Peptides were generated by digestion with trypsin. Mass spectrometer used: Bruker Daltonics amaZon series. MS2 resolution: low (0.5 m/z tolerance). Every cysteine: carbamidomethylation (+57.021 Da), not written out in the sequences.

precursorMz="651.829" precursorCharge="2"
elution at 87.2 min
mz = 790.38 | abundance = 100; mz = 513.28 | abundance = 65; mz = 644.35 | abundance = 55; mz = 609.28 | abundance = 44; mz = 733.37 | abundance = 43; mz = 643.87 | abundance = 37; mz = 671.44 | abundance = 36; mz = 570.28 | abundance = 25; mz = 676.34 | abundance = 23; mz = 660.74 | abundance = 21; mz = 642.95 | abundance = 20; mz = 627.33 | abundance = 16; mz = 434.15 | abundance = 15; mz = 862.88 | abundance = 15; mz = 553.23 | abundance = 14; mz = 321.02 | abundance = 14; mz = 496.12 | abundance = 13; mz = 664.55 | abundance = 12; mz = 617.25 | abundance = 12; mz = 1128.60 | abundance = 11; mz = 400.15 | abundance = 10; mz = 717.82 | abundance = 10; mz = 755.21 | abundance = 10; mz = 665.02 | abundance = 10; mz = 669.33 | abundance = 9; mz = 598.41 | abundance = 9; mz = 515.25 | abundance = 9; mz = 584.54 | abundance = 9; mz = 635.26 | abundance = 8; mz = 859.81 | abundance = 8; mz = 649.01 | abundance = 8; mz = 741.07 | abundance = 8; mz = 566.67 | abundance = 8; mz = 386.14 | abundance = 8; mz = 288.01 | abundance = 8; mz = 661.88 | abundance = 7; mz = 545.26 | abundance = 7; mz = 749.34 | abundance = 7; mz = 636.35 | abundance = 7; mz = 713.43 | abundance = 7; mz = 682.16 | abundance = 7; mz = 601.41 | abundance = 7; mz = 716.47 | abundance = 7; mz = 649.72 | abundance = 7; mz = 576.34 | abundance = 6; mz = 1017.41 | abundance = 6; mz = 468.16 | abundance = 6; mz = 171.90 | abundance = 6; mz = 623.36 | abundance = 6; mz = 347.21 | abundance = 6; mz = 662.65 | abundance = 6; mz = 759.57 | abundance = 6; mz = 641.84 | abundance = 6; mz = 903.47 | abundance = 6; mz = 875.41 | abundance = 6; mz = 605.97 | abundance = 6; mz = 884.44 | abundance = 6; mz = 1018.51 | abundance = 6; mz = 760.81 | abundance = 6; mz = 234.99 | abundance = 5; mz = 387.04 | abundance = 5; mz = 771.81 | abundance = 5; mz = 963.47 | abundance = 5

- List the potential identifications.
  GNIDIGGPCMIR (prob. 0.99)

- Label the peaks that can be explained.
  400.15 b4
496.12 b5-NH3
513.28 b5
553.23 b6-NH3
570.28 b6
609.28 b7-H2O
623.36 y11++
627.33 b7
642.95 precursor-H2O++
676.34 y5
733.37 y6
790.38 y7
884.44 b9
903.47 y8
1128.60 b11

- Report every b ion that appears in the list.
  b4, b5, b6, b7, b9 and b11.

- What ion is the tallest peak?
  mz=790.38; ion=y7; description=the last 7 residues (GGPCMIR), charge 1+

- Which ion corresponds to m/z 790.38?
  The ion at m/z 790.38 is y7, corresponding to the last 7 residues (GGPCMIR), charge 1+.